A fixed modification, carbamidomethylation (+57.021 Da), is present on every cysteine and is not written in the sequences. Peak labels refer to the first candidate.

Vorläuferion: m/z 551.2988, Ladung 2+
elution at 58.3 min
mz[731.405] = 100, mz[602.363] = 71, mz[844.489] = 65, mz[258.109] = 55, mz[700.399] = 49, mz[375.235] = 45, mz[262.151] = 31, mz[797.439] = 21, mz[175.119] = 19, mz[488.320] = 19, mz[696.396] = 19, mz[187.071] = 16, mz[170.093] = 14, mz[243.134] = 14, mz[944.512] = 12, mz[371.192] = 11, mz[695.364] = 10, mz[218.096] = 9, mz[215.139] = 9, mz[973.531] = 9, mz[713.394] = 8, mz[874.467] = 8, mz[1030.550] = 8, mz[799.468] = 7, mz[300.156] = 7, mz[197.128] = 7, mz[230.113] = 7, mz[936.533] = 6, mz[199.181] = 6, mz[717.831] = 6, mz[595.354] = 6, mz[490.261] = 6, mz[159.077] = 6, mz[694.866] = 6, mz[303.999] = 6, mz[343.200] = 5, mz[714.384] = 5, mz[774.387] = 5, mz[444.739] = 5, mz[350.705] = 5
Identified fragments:
y1 175.12
y2 262.15
y3 375.24
y4 488.32
y5 602.36
y6 731.41
y7 844.49
y8 973.53
y9 1030.55
b3 258.11
b4 371.19
y6-H2O 713.39
y6-NH3 714.38
a3 230.11
a4 343.20
GE-CO internal 159.08
GE internal 187.07
EL-CO internal 215.14
EL internal 243.13
GEL internal 300.16
Proposed sequence: AGELENIISR
P(correct): 99%
Mods: none; Chemical formula: C46H80N14O17; Mass error: +0.4 ppm; Share of listed intensity explained: 70%; Backbone bonds with an ion: 9 of 9; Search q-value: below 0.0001; Protein match: Collagen alpha-3(IV) chain (COL4A3, Q28084); Protein positions: 453-462; Organism: Bos taurus; Measured neutral mass: 1100.583 Da

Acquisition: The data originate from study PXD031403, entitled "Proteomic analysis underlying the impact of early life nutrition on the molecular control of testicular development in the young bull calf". The sample derives from Bos taurus. Recorded for this sample: material: testes parenchyma. Proteins were cut into peptides with trypsin. Fragmentation by HCD; spectra measured on Q Exactive.